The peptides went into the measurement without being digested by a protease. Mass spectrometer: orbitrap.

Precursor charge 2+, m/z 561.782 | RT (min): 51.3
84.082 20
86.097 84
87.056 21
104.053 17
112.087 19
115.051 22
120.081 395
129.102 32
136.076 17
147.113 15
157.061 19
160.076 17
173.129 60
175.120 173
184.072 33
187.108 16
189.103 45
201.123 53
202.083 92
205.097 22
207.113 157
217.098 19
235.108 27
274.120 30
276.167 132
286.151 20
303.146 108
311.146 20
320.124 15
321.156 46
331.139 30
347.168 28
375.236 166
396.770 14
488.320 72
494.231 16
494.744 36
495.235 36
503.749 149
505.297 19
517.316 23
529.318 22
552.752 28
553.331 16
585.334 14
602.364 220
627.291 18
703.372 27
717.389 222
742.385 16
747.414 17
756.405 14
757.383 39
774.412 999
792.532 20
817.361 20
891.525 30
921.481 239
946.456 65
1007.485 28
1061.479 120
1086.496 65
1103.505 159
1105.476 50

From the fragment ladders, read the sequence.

With m/z 561.782 and charge 2+, the precursor has a neutral mass of 1121.549 Da.

y series (read from the C-terminus; start 19.018, water plus a proton):
y1 175.120: +156.102 = R
y2 276.167: +101.047 = T
y3 375.236: +99.069 = V
y4 488.320: +113.084 = L/I
y5 602.364: +114.044 = N
y6 717.389: +115.025 = D
y7 774.412: +57.023 = G
y8 921.481: +147.069 = F
Beyond the last y ion, up to the whole peptide (MH+): 201.08 = a gap, perhaps N + S

For the b series, read from the N-terminus and start from a proton (1.007):
b ion 115.051: +114.044 = maybe N, or G + G
b ion 202.083: +87.032 = S

Combined: [gap 114.044]SFGDNLVTR. These steps give only the mass of each gap. L is written for L/I.

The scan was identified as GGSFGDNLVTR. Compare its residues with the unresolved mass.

114.044: GG, 114.043 by calculation
Its calculated mass is 1121.547 Da, and the precursor gives 1121.549.

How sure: 0.99
Peak assignments:
* 86.10 = imm L/I
* 87.06 = a2+
* 112.09 = imm R-NH3
* 115.05 = b2+
* 120.08 = imm F
* 173.13 = int. VT-CO
* 175.12 = y1+
* 184.07 = b3-H2O+
* 201.12 = int. VT
* 202.08 = b3+
* 205.10 = int. FG
* 207.11 = int. SF-CO
* 217.10 = int. SF-H2O
* 235.11 = int. SF
* 276.17 = y2+
* 320.12 = int. FGD
* 331.14 = b4-H2O+
* 375.24 = y3+
* 488.32 = y4+
* 585.33 = y5-NH3+
* 602.36 = y5+
* 717.39 = y6+
* 756.41 = y7-H2O+
* 757.38 = y7-NH3+
* 774.41 = y7+
* 921.48 = y8+